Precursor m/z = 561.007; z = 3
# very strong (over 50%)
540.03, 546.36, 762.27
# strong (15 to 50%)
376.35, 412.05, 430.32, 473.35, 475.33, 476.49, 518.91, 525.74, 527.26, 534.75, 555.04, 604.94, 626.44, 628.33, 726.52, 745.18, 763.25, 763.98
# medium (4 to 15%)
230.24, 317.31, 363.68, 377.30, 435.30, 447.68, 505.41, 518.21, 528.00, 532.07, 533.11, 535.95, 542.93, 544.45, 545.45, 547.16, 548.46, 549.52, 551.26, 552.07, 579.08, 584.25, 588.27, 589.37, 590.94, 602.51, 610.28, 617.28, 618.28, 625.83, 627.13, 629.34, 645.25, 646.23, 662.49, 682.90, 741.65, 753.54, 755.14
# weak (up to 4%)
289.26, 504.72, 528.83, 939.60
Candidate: [+229.1629]-SLPTPPTREPK[+229.1629] (confidence 0.99)
Modified residues: a TMT 6/10/11-plex tag on the N-terminus and a TMT 6/10/11-plex tag on K11; Elemental formula: C70[13C]8H131N17[15N]2O21; Calculated monoisotopic mass: 1679.9976 Da; Share of listed intensity explained: 27%; Cleavages seen: 6 of 10; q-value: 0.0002; Source protein: Microtubule-associated protein tau (Mapt, P10637); Precursor neutral mass: 1679.999 Da
Fragment ions: 289.26 a1, 317.31 b1, 376.35 y1, 377.30 y1 13C, 430.32 b2 or y5^2, 473.35 y2, 527.26 b3 or y7^2, 555.04 precursor-H2O^3, 602.51 y3, 604.94 b9^2, 626.44 y9^2, 628.33 b4, 629.34 b4 13C, 682.90 y10^2, 939.60 y6-NH3

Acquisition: The sample originates from Mus musculus. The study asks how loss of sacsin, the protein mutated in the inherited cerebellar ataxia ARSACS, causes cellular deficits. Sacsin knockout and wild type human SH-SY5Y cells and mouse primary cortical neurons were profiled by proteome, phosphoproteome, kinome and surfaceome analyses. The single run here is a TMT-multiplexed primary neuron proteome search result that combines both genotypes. Digest: trypsin. Precursor fragmentation: CID. Low-resolution MS/MS; allow 0.5 m/z on fragment masses.